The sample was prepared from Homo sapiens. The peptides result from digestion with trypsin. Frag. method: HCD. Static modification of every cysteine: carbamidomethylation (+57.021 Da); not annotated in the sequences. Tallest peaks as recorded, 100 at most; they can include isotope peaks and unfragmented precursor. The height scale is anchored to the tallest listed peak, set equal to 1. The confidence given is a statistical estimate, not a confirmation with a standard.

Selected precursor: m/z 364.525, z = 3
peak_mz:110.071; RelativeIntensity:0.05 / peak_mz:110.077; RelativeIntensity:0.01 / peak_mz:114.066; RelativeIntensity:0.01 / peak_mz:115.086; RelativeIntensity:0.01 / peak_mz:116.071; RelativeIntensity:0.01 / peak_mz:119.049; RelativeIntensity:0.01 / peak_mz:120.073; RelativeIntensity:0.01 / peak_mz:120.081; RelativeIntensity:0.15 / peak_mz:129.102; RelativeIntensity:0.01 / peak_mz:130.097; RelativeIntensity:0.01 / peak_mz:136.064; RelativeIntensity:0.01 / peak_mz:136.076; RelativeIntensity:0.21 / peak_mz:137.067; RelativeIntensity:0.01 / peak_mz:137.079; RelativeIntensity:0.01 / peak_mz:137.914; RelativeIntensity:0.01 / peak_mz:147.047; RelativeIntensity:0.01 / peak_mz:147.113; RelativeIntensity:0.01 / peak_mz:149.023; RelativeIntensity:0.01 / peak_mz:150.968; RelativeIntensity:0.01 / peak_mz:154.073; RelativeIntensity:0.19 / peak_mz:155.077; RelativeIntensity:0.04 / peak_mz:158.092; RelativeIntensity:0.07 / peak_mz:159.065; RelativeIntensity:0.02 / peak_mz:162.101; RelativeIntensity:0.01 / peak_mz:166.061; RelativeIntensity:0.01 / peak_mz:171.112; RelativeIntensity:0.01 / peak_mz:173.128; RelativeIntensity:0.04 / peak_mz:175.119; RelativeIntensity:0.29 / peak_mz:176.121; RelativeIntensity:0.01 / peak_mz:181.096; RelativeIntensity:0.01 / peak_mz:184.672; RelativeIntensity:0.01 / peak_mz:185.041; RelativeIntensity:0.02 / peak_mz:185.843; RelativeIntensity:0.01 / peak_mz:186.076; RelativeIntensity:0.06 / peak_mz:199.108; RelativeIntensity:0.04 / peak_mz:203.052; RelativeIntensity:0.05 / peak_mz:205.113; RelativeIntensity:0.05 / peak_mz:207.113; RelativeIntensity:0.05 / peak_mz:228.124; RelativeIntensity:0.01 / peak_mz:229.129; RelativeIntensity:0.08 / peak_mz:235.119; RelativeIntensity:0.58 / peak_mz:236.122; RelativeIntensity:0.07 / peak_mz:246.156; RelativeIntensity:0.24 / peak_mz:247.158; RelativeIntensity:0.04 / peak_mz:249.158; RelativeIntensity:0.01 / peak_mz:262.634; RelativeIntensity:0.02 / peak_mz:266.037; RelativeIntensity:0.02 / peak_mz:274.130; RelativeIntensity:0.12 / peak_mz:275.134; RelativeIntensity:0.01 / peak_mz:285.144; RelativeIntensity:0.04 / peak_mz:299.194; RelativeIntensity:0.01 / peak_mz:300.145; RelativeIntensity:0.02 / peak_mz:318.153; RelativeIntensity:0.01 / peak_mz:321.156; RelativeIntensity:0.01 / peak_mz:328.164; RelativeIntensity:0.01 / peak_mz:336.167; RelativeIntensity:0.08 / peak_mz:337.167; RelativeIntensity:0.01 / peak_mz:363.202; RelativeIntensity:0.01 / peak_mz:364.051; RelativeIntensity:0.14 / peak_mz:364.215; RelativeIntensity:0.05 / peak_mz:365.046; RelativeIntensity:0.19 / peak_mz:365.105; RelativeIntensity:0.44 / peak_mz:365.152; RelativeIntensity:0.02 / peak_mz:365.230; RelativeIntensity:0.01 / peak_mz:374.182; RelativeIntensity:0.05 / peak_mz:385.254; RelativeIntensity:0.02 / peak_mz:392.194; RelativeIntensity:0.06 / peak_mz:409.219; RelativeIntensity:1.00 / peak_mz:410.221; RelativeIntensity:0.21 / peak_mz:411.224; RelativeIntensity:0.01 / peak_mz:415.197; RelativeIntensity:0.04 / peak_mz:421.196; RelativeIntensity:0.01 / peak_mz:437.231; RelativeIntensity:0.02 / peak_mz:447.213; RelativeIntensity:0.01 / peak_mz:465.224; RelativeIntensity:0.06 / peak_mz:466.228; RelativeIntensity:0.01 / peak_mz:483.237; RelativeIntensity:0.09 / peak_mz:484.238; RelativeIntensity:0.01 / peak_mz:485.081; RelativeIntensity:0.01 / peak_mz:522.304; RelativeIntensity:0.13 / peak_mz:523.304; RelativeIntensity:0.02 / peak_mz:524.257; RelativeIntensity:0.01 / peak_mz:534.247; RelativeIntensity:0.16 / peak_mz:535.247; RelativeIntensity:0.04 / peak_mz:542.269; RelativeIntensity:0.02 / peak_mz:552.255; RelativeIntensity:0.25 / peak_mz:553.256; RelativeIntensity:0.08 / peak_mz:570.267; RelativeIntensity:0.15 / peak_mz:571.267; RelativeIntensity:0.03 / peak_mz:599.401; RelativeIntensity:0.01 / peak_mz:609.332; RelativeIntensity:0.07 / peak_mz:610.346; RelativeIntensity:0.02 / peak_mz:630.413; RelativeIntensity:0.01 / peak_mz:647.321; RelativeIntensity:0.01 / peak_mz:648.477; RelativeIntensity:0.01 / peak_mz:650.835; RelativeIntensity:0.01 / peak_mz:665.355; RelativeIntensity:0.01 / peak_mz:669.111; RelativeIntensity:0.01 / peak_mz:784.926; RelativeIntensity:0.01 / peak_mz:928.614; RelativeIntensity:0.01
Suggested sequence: HPTFSIYAR 99%
Molecular formula: C51H74N14O13; Intensity explained: 65%; Bond coverage: 7 of 8; Source protein: Protein APCDD1 (APCDD1, Q8J025); Residues: 336-344; Organism: Homo sapiens; Observed mass: 1090.553 Da
Fragment annotation: 110.071 immonium H, 120.081 immonium F, 136.076 immonium Y, 137.079 immonium Y 13C, 158.092 y1-NH3, 171.112 internal-PT-CO, 175.119 y1, 176.121 y1 13C, 181.096 internal-PT-H2O, 199.108 internal-PT, 205.113 y3++, 229.129 y2-NH3, 235.119 b2, 236.122 b2 13C, 246.156 y2, 247.158 y2 13C, 318.153 b3-H2O, 336.167 b3, 337.167 b3 13C, 392.194 y3-NH3, 409.219 y3, 410.221 y3 13C, 411.224 y3 13C2, 465.224 b4-H2O, 466.228 b4-H2O 13C, 483.237 b4, 484.238 b4 13C, 522.304 y4, 523.304 y4 13C, 542.269 a5, 552.255 b5-H2O, 553.256 b5-H2O 13C, 570.267 b5, 571.267 b5 13C, 609.332 y5